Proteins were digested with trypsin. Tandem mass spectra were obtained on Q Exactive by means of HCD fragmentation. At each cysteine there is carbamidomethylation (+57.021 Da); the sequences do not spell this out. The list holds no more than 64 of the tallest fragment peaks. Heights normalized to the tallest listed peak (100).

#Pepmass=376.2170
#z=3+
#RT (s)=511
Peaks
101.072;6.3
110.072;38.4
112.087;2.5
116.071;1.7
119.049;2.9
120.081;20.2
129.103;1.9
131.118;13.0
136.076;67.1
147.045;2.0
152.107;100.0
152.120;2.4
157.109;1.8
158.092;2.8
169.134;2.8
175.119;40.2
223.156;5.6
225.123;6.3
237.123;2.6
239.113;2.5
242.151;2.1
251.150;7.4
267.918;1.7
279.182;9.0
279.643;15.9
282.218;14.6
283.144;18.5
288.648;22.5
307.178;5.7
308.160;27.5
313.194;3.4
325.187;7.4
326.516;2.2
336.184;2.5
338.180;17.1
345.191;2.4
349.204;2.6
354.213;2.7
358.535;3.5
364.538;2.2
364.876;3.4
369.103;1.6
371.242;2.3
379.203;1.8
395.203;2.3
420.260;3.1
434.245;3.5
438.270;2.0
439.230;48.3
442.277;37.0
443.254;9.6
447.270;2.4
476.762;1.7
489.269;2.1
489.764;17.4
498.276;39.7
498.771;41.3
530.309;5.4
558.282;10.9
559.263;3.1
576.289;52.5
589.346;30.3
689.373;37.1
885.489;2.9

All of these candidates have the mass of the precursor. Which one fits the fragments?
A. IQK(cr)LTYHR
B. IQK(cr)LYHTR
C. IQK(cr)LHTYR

C fits best. b and y ions with a match: 10 for A, 10 for B and 12 for C.

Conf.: very high
Assigned peaks:
| m/z | ion |
|---|---|
| 175.119 | y_1+ |
| 338.180 | y_2+ |
| 439.230 | y_3+ |
| 576.289 | y_4+ |
| 288.648 | y_4++ |
| 689.373 | y_5+ |
| 345.191 | y_5++ |
| 885.489 | y_6+ |
| 443.254 | y_6++ |
| 242.151 | b_2+ |
| 438.270 | b_3+ |
| 476.762 | b_7++ |
| 157.109 | y_1-H2O+ |
| 158.092 | y_1-NH3+ |
| 558.282 | y_4-H2O+ |
| 559.263 | y_4-NH3+ |
| 279.643 | y_4-H2O++ |
| 336.184 | y_5-H2O++ |
| 434.245 | y_6-H2O++ |
| 498.276 | y_7-H2O++ |
| 498.771 | y_7-NH3++ |
| 225.123 | b_2-NH3+ |
| 420.260 | b_3-H2O+ |
| 223.156 | LH-CO internal |
| 239.113 | HT internal |
| 251.150 | LH internal |
| 325.187 | QK(cr) internal |
| 447.270 | K(cr)LH internal |
| 101.072 | immonium Q |
| 110.072 | immonium H |
| 112.087 | immonium R-NH3 |
| 136.076 | immonium Y |